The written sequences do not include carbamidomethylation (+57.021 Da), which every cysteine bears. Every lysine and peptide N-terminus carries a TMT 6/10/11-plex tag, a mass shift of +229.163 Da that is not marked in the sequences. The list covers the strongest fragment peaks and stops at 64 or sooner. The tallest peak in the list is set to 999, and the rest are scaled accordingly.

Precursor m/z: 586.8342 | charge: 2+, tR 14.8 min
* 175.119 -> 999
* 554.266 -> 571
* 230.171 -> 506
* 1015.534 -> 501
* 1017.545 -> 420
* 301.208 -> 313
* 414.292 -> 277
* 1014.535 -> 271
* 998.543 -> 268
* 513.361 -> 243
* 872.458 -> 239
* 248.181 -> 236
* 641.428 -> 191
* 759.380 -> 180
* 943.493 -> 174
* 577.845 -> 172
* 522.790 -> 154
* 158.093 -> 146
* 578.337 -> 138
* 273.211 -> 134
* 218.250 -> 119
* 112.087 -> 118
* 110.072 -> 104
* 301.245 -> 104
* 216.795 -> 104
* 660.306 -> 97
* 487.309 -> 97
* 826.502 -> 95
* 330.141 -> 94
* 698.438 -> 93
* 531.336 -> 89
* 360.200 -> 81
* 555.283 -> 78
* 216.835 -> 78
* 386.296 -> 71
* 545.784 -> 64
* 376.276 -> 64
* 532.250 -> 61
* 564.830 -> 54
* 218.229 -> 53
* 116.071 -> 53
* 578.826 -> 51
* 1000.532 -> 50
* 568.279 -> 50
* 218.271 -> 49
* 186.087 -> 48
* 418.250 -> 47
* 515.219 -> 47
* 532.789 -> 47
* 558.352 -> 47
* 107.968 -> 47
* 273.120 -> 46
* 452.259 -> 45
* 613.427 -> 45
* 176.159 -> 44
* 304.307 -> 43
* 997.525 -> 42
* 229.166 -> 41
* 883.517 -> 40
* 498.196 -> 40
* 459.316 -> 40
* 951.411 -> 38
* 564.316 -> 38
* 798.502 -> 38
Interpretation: AIVQGQGDR
Confidence in the match: 0.99
Modified residues: only the fixed ones
Molecular formula: C46[13C]4H86N15[15N]O16
Calculated mass: 1171.6512 Da
Precursor mass error: +2.2 ppm
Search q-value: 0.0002
Protein match: Tuberin (Tsc2, P49816)
Observed mass: 1171.654 Da
Order not fixed by the main ion series: none
Peak annotations: 112.087 = imm R-NH3, 158.093 = y1-NH3, 175.119 = y1, 186.087 = int QG, 230.171 = tag ion, 273.120 = y2-NH3, 273.211 = a1, 301.208 = b1, 330.141 = y3-NH3, 386.296 = a2, 414.292 = b2, 513.361 = b3, 515.219 = y5-NH3, 532.250 = y5, 613.427 = a4, 641.428 = b4, 660.306 = y6, 698.438 = b5, 759.380 = y7, 798.502 = a6, 826.502 = b6, 872.458 = y8, 883.517 = b7, 998.543 = b8

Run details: The analysed material came from Rattus norvegicus. Conditions of this sample: material: adenohypophysis; multiplexed conditions: negative control and GnRH (gonadorelin) treated. Peptides were produced with trypsin as the protease. Recorded with HCD fragmentation (instrument: Q Exactive HF).